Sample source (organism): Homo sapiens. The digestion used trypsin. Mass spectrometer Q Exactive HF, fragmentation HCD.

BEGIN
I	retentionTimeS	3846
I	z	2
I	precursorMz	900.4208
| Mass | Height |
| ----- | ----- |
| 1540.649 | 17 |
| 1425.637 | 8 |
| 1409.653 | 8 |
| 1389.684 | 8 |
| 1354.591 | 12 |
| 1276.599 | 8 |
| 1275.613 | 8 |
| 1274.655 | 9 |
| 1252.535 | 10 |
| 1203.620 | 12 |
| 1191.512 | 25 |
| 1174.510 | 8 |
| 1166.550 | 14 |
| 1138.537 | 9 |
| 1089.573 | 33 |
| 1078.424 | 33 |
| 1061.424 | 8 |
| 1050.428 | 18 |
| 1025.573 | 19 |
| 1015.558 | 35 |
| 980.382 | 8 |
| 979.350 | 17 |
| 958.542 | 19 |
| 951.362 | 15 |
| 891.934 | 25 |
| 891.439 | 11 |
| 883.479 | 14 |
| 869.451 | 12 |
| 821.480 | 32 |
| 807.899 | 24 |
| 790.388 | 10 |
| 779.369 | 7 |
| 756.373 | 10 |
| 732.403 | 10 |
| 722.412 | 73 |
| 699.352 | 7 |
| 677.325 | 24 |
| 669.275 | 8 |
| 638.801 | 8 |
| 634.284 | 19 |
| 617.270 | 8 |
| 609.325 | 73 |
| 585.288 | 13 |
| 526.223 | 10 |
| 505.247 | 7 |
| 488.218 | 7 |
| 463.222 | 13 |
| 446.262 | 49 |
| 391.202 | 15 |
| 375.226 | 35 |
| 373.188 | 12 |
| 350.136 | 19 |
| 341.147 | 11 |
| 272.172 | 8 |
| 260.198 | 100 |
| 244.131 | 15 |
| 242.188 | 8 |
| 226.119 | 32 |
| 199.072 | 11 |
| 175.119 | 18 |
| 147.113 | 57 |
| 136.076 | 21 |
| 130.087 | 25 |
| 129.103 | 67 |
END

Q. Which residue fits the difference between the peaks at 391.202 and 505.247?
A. Delta = 114.045; match: asparagine (N) (residue mass 114.043).

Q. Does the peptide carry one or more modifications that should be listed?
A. Yes, the peptide has trioxidation on C6.

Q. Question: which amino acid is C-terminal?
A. Lysine (K)

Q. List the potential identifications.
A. DKFNEC(triox)GHVLYADIK
Confidence in the match: 90%
Close rivals: none

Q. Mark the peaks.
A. y1-H2O (129.103); y1-NH3 (130.087); imm Y (136.076); y1 (147.113); b2-H2O (226.119); y2-H2O (242.188); b2 (244.131); y2 (260.198); int YAD (350.136); b3-H2O (373.188); y3 (375.226); b3 (391.202); y4 (446.262); int LYAD (463.222); b4-NH3 (488.218); b4 (505.247); y5 (609.325); b5 (634.284); b11-NH3^2 (669.275); y6 (722.412); y7 (821.480); a8 (951.362); y8 (958.542); b8 (979.350); y9 (1015.558); a9 (1050.428); b9 (1078.424); y10 (1166.550); b10 (1191.512); b11 (1354.591); y12 (1409.653); b12 (1425.637); b13 (1540.649)

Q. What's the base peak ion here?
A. m/z 260.198 is due to y2, that is, the last 2 residues (IK), charge 1+.

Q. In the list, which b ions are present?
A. b2, b3, b4, b5, b8, b9, b10, b11, b12 and b13.